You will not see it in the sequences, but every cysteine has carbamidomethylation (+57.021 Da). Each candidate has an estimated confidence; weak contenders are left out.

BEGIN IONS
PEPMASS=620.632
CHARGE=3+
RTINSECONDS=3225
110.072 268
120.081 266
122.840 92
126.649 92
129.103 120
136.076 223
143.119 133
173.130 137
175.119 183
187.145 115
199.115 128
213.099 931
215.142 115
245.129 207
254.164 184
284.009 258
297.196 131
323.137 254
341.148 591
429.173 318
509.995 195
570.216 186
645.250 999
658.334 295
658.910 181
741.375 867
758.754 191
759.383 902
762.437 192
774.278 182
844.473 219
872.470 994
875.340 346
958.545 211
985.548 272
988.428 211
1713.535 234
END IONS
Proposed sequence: RPEFQTLLTESESEHG
Probability: 99%
PTMs: none; Chemical formula: C79H122N22O30; Calculated monoisotopic mass: 1858.8697 Da; Share of listed intensity explained: 62%; Precursor neutral mass: 1858.874 Da; Residues whose order the peaks leave open: R1-P2, E3-Q5, T9-E10, S11-E12, S13-E14, H15-G16
Matched peaks:
110.07  imm(H)
120.08  imm(F)
213.10  y2
254.16  b2
429.17  y4
645.25  y6
658.33  b5
741.38  b6-H2O
759.38  b6
844.47  a7
872.47  b7
875.34  y8
985.55  b8
988.43  y9

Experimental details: Taxonomy: Homo sapiens. Precursors were fragmented using HCD.